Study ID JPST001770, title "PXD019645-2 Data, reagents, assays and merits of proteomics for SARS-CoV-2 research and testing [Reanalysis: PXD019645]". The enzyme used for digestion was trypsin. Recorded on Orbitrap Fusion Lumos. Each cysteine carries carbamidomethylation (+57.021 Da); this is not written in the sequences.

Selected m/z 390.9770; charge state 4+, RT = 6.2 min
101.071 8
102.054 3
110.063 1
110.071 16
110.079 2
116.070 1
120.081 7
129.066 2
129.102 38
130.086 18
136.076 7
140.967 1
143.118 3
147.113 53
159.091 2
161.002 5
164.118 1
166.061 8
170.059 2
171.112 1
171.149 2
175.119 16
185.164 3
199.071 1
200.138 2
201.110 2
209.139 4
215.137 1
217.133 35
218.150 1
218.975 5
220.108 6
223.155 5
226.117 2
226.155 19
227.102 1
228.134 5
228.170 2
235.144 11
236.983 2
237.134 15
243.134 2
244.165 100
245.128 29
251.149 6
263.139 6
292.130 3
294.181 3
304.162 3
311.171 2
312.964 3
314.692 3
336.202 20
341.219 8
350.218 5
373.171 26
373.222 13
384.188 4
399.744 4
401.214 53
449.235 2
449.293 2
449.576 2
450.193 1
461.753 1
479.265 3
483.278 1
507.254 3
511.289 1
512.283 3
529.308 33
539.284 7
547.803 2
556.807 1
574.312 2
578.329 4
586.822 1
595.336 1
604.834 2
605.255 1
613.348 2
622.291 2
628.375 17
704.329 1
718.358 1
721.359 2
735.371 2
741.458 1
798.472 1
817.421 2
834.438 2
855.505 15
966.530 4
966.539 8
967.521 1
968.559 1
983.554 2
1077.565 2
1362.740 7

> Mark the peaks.
y1	175.12
y2	304.16
y3	401.21
y3++	201.11
y4	529.31
y5	628.38
y5++	314.69
y6	741.46
y7	798.47
y7++	399.74
y8	855.51
y9	983.55
y10++	556.81
y11++	613.35
y12	1362.74
b3	336.20
b5	578.33
y3-NH3	384.19
y4-NH3	512.28
y9-NH3	966.54
y9-H2O++	483.28
y10-H2O++	547.80
y11-NH3++	604.83
a2	171.15
int(GGL)	228.13
int(VHI)	350.22
imm Q	101.07
imm E	102.05
imm H	110.07

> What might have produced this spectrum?
VVHIEQGGLVKPER (confidence 0.99)

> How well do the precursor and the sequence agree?
That is an error of +0.3 ppm, since the calculated m/z is 390.9769.